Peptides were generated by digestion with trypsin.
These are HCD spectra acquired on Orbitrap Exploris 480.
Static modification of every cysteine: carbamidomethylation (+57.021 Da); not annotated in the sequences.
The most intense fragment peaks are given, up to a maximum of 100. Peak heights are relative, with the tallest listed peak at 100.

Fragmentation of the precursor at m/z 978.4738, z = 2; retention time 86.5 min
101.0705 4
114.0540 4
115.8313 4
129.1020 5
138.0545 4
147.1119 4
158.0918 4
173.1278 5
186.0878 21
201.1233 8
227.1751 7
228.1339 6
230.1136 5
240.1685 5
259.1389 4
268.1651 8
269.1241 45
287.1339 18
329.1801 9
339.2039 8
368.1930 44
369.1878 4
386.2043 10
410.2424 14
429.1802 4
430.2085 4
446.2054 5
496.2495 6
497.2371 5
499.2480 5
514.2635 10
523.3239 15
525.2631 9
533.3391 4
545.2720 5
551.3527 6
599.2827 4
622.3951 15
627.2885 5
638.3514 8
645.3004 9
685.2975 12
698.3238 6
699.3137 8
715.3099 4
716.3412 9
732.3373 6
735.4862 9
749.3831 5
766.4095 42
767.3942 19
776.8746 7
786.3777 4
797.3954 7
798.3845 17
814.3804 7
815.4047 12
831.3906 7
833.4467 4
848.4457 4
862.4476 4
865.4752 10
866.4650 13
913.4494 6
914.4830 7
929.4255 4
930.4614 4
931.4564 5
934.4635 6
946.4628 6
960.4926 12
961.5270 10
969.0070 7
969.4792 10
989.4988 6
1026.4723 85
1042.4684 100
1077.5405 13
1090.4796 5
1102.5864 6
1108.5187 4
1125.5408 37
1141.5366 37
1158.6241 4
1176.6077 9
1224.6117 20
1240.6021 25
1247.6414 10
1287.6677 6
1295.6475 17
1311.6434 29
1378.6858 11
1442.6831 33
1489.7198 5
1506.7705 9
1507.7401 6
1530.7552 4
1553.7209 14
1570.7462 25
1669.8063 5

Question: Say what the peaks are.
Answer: 1042.4684 y9, 269.1241 b3-H2O, 368.1930 b4-H2O, 1141.5366 y10, 1442.6831 y13, 1311.6434 y12, 1240.6021 y11, 1570.7462 y14, 186.0878 b2, 287.1339 b3, 798.3845 y7, 1553.7209 y14-NH3, 1077.5405 y10-CH4SO, 685.2975 y6, 815.4047 b8, 1378.6858 y13-CH4SO, 386.2043 b4, 1247.6414 y12-CH4SO, 969.4792 prec-H2O++, 514.2635 b5, 716.3412 b7, 1176.6077 y11-CH4SO, 329.1801 int(TVQ), 525.2631 y5, 645.3004 b6, 201.1233 int(TV), 699.3137 b7-NH3, 914.4830 b9, 797.3954 b8-H2O, 776.8746 y14-H2O++, 698.3238 b7-H2O, 496.2495 b5-H2O, 228.1339 int(VQ), 627.2885 b6-H2O, 497.2371 b5-NH3, 1669.8063 y15, 173.1278 int(TV-CO), 129.1020 y1-H2O, 430.2085 int(VQMA), 101.0705 immonium Q, 147.1119 y1, 259.1389 a3, 158.0918 a2

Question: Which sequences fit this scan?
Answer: NATVQMAVVPM(+15.99)LCGSSFK
Estimated probability: 0.98